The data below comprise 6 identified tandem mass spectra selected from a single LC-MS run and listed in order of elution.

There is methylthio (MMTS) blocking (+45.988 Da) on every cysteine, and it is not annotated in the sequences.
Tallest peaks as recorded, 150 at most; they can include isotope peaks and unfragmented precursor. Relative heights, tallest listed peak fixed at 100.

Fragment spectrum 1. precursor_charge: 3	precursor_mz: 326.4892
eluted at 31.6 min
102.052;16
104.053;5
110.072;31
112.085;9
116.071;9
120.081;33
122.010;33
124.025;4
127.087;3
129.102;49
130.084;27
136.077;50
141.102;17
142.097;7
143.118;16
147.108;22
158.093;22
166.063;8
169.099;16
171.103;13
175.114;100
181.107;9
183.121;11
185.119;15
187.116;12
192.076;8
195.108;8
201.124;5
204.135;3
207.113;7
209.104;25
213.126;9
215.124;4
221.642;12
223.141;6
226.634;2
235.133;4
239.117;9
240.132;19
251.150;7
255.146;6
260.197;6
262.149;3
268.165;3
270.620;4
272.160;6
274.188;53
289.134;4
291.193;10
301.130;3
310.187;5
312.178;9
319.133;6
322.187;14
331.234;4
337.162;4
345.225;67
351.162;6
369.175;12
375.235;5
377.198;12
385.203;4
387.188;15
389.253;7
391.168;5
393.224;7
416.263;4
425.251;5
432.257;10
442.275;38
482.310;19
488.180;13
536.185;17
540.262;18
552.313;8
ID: KEECPAVR (99%)
Peaks accounted for: 158.093 y1-NH3; 213.126 y4-NH3++; 221.642 y4++; 240.132 b2-H2O; 268.165 int PAV; 274.188 y2; 345.225 y3; 369.175 b3-H2O; 387.188 b3; 425.251 y4-NH3; 442.275 y4; 536.185 b4

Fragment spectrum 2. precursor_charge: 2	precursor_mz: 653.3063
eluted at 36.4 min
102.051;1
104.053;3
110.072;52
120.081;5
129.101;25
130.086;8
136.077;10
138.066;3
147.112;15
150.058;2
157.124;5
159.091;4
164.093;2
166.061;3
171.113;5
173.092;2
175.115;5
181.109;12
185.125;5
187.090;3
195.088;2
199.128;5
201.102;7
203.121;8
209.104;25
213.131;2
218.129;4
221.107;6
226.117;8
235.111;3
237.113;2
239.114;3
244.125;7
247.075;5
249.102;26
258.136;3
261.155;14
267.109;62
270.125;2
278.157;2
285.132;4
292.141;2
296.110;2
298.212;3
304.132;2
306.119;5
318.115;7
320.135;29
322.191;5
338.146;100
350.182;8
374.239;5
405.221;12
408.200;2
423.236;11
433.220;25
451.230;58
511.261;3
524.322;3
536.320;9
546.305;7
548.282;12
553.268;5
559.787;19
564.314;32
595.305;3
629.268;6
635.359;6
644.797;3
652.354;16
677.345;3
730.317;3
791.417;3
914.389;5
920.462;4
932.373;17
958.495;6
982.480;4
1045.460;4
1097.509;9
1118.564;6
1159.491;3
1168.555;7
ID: HADGTFTSDINK (99%)
Peaks accounted for: 110.072 imm(H); 120.081 imm(F); 129.101 y1-H2O; 130.086 y1-NH3; 147.112 y1; 181.109 a2; 209.104 b2; 244.125 y2-NH3; 261.155 y2; 306.119 b3-H2O; 374.239 y3; 629.268 b6; 644.797 p-NH3++; 677.345 y6; 730.317 b7; 932.373 b9; 982.480 y9; 1045.460 b10; 1097.509 y10; 1159.491 b11; 1168.555 y11

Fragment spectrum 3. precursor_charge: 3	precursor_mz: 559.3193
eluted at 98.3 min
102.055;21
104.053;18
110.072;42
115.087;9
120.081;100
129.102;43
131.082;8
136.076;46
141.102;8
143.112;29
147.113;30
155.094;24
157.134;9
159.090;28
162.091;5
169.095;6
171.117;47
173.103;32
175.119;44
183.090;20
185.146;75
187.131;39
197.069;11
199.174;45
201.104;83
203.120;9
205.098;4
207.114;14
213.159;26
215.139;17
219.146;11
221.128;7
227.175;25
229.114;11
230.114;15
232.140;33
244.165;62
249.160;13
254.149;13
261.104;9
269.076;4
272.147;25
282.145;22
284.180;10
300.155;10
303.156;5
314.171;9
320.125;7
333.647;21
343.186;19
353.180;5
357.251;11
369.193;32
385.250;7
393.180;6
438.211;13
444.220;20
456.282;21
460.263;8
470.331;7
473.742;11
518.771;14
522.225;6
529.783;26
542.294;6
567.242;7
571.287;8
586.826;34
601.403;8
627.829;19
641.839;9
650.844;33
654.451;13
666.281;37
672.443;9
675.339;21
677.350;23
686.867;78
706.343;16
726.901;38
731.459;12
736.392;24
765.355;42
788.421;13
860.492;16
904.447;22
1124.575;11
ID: VEGHQDVVSAALLIPK (90%)
Peaks accounted for: 102.055 imm(E); 110.072 imm(H); 129.102 y1-H2O; 147.113 y1; 229.114 b2; 244.165 y2; 333.647 b6++; 357.251 y3; 470.331 y4; 654.451 y6; 666.281 b6; 765.355 b7

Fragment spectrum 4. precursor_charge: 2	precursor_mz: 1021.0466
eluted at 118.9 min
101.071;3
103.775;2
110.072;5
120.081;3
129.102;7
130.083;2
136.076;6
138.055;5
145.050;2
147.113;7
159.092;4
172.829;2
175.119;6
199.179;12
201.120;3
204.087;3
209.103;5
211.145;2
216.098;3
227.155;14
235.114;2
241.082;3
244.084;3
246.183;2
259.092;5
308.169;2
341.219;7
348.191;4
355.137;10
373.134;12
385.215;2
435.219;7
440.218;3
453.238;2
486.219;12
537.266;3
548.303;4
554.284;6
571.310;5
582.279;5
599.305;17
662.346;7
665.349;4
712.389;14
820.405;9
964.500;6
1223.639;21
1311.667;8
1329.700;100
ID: IIEENIPELQSLNLSSNK (90%)
Peaks accounted for: 101.071 imm(Q); 129.102 y1-H2O; 147.113 y1; 199.179 a2; 211.145 int IP; 216.098 int QS; 241.082 int EE-H2O; 259.092 int EE; 341.219 int LNL; 348.191 y3; 373.134 int EEN; 435.219 y4; 486.219 int IEEN; 548.303 y5; 571.310 a5; 582.279 b5-NH3; 599.305 b5; 662.346 y6; 665.349 y12++; 712.389 b6; 964.500 y17++; 1329.700 y12

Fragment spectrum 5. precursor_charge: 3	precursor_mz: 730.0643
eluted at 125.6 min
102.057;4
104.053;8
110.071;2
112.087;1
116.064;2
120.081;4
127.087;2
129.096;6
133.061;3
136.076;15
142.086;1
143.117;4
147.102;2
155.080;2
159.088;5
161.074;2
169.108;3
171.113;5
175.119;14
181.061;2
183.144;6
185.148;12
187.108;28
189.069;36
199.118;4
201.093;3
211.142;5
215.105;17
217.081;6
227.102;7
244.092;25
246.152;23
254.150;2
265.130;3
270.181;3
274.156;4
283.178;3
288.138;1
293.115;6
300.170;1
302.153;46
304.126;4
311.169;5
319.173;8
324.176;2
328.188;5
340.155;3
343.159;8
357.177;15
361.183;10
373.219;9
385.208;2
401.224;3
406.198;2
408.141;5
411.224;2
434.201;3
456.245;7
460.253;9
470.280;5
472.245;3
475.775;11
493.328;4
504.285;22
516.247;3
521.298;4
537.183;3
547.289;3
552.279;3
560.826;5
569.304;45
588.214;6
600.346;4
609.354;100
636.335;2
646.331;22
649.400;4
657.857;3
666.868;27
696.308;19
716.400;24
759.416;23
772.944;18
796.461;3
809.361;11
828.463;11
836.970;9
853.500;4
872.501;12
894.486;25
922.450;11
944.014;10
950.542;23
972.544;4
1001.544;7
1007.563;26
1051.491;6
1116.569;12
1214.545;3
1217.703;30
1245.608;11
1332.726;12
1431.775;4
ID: MGLVDQLVDPLGPGVKPPEAR (99%)
Peaks accounted for: 102.057 imm(E); 104.053 imm(M); 112.087 imm(R-NH3); 127.087 int GP-CO; 143.117 int GL-CO; 155.080 int GP; 161.074 a2; 171.113 int GL; 175.119 y1; 189.069 b2; 211.142 int PL; 227.102 int PE; 244.092 int DQ; 254.150 int PGV; 270.181 int GLV; 274.156 a3; 302.153 b3; 311.169 int GPGV; 328.188 int LVD; 343.159 int VDQ; 357.177 int DQL; 385.208 int GLVD; 401.224 b4; 456.245 int LVDQ; 475.775 y9++; 504.285 y10++; 516.247 b5; 552.279 y5-NH3; 560.826 y11++; 569.304 y5; 600.346 y12-H2O++; 609.354 y12++; 657.857 y13-H2O++; 666.868 y13++; 716.400 y14++; 772.944 y15++; 796.461 y7; 828.463 y16-NH3++; 836.970 y16++; 894.486 y17++; 944.014 y18++; 950.542 y9; 1007.563 y10; 1217.703 y12; 1332.726 y13
Apparently also in the isolation window: DVEDEILWVGER/2 at m/z 730.36, with 215.105 b2; 361.183 y3; 460.253 y4; 588.214 b5; 646.331 y5; 759.416 y6; 872.501 y7; 1001.544 y8; 1116.569 y9; 1245.608 y10

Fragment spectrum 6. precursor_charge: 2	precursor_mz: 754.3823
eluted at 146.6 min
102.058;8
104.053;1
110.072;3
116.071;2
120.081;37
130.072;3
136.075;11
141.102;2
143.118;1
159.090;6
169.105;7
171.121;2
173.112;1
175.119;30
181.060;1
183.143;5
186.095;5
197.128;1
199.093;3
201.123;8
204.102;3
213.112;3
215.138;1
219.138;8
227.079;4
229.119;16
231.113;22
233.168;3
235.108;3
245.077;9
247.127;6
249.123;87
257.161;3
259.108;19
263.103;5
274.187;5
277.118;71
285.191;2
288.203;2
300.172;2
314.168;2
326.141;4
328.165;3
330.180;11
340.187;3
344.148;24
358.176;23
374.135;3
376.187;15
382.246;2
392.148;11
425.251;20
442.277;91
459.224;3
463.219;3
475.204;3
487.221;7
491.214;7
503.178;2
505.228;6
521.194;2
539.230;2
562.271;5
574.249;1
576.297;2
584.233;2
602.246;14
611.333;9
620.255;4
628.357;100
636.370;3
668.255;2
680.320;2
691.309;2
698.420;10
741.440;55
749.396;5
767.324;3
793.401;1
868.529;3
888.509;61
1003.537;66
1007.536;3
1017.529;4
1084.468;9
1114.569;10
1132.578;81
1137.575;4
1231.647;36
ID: EFVEDFIWPAVR (99%)
Peaks accounted for: 120.081 imm(F); 159.090 imm(W); 175.119 y1; 201.123 int VE-CO; 229.119 int VE; 235.108 int DF-CO; 245.077 int ED; 249.123 a2; 257.161 y2-NH3; 259.108 b2-H2O; 263.103 int DF; 274.187 y2; 277.118 b2; 300.172 int IW; 358.176 b3-H2O; 376.187 b3; 425.251 y4-NH3; 442.277 y4; 487.221 b4-H2O; 491.214 int FVED; 505.228 b4; 602.246 b5-H2O; 611.333 y5-NH3; 620.255 b5; 628.357 y5; 741.440 y6; 767.324 b6; 888.509 y7; 1003.537 y8; 1114.569 y9-H2O; 1132.578 y9; 1231.647 y10

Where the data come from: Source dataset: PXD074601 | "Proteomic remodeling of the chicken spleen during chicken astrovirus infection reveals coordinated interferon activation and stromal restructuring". The sample is from Gallus gallus. The sample: strain: specific-pathogen-free White Leghorn; material: spleen; time: 4 days post-infection. The protease here was trypsin. The instrument was Q Exactive.